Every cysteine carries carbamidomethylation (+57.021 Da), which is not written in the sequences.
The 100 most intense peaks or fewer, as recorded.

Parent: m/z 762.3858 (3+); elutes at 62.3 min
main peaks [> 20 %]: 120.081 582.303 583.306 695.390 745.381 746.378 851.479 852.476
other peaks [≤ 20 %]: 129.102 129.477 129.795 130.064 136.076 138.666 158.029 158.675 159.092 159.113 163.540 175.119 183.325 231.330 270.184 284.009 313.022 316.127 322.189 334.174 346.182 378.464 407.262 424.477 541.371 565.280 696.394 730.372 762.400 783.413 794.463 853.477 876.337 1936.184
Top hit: SVFMNQGEWELLGVLPYFR
Posterior probability: 90%
Mods: none
Formula: C108H157N25O28S
Calculated mass: 2284.1351 Da
Mass error: +0.2 ppm
Matched intensity: 69%
From protein: 5-hydroxytryptamine receptor 3A (HTR3A, P46098)
Species: Homo sapiens
Measured neutral mass: 2284.136 Da
Order not fixed by the main ion series: S1-F3, M4-L12, P16-Y17
Annotated peaks:
- Imm-F, 120.081
- Imm-Y, 136.076
- Imm-W, 159.092
- a2, 159.113
- y1, 175.119
- internal LGV, 270.184
- y2, 322.189
- b3, 334.174
- y4-NH3, 565.280
- y4, 582.303
- y4 isotope, 583.306
- y5, 695.390
- y5 isotope, 696.394
- y6, 794.463
- y7, 851.479
- y7 isotope, 852.476
- y7 2nd isotope, 853.477

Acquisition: Sample: Homo sapiens. Digestion was done with trypsin. Precursor fragmentation: HCD.